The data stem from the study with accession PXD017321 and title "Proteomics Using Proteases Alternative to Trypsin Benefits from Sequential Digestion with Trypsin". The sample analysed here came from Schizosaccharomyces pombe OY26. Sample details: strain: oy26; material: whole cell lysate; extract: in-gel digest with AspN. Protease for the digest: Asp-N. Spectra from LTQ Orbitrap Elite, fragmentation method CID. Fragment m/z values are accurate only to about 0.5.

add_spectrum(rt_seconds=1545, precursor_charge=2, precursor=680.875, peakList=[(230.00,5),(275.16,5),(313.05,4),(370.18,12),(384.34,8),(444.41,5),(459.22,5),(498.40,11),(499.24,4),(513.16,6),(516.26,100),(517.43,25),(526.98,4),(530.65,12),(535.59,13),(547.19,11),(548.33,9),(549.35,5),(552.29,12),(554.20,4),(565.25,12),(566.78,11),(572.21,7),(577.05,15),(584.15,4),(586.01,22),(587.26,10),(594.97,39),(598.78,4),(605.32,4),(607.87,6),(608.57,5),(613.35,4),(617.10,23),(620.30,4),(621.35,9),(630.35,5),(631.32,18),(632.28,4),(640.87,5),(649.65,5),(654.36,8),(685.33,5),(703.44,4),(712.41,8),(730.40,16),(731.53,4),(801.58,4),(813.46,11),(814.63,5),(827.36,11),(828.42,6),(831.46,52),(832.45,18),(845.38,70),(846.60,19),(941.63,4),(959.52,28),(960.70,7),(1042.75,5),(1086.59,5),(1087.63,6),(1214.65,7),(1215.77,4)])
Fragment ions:
| m/z | ion |
|---|---|
| 275.16 | y2 |
| 459.22 | y4 |
| 516.26 | y5 |
| 831.46 | y8 |
| 959.52 | y9 |
| 1087.63 | y10 |
| 594.97 | y11^2+ |
| 630.35 | y12^2+ |
| 845.38 | b8 |
| 1086.59 | b11 |
| 1214.65 | b12 |
| 813.46 | y8-H2O |
| 941.63 | y9-H2O |
| 586.01 | y11-H2O^2+ |
| 621.35 | y12-H2O^2+ |
| 513.16 | b5-NH3 |
| 827.36 | b8-H2O |
| 631.32 | y6 or b6 |
| 712.41 | b7-H2O or y7-H2O |
| 730.40 | y7 or b7 |
| 517.43 | y5 13C |
| 814.63 | y8-H2O 13C |
| 832.45 | y8 13C |
| 960.70 | y9 13C |
| 1215.77 | b12 13C |
First choice: TATQKTVDGPSKK - 99%
Modified residues: none
Formula: C57H101N17O21
Calculated monoisotopic mass: 1359.7358 Da
Matched intensity: 62%
Cleavages seen: 9 of 12
Neutral mass: 1359.735 Da
Termini: one end was not made by the enzyme
Stretches of unproven order: T6-D8, P10-S11